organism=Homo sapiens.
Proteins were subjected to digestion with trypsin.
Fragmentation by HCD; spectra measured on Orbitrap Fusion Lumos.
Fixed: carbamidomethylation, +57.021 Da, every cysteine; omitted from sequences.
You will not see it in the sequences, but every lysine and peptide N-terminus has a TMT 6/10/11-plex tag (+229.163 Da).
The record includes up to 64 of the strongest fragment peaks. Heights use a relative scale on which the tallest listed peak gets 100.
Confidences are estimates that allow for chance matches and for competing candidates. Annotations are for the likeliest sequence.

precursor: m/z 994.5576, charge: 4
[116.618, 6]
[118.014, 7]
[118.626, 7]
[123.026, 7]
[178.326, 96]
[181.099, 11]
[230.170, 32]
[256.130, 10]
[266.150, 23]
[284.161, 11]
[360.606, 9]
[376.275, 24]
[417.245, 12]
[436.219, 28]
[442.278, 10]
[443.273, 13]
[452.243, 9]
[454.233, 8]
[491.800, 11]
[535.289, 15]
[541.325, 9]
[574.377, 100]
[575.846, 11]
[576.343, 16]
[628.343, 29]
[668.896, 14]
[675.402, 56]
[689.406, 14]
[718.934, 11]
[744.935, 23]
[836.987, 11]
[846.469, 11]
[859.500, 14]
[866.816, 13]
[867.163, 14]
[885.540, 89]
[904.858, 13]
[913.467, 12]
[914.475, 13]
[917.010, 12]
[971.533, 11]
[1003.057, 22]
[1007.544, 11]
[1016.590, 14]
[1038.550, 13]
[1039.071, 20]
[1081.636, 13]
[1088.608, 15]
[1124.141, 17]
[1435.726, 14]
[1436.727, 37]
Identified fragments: 376.275 y1, 574.377 y3, 689.406 y4, 1016.590 y7, 859.500 y11(2+), 917.010 y12(2+), 1003.057 y14(2+), 675.402 b4, 885.540 b6, 266.150 int(PVS-H2O), 284.161 int(PVS), 230.170 intact tag
Hits:
1. AQFVPLPVSVSVEFAVAATDCIAKEVVDPTK: high
Formula: C173[13C]12H299N38[15N]3O52S | Theoretical neutral mass: 3974.2047 Da | Protein: Alpha-2-HS-glycoprotein (AHSG, P12763)